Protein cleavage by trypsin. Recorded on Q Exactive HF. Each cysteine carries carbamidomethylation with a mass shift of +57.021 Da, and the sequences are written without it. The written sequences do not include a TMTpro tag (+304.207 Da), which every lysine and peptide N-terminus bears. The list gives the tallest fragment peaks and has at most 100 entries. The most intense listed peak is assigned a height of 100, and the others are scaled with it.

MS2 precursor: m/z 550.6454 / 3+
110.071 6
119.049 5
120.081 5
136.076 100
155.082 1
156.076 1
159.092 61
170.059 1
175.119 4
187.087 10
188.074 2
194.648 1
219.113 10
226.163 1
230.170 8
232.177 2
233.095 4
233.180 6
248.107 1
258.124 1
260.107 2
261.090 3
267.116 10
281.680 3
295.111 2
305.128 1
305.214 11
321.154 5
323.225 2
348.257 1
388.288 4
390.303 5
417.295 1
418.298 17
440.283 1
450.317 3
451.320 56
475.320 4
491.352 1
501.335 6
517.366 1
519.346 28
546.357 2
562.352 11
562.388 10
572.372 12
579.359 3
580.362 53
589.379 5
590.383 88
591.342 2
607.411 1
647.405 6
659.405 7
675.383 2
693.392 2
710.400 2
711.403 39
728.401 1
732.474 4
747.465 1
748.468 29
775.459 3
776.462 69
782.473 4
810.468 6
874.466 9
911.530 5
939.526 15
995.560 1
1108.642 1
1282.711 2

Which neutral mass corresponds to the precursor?
Neutral mass = 3 × (m/z − 1.00728) = 1648.914 Da.

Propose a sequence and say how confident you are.
LTAWYMEK - 0.99

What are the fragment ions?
[(136.076, "imm(Y)"), (159.092, "imm(W)"), (226.163, "y1(2+)"), (233.095, "int(ME-28)"), (258.124, "int(AW)"), (261.090, "int(ME)"), (267.116, "int(YM-28)"), (281.680, "y2-18(2+)"), (295.111, "int(YM)"), (305.214, "cleaved tag"), (390.303, "a1"), (418.298, "b1"), (451.320, "y1"), (491.352, "a2"), (501.335, "b2-18"), (519.346, "b2"), (562.352, "y2-18"), (562.388, "a3"), (572.372, "b3-18"), (580.362, "y2"), (590.383, "b3"), (693.392, "y3-18"), (711.403, "y3"), (748.468, "a4"), (776.462, "b4"), (874.466, "y4"), (911.530, "a5"), (939.526, "b5")]

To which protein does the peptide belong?
Ecm29 proteasome adaptor and scaffold (Ecpas, A0A8I6A123), residues 1482 to 1489.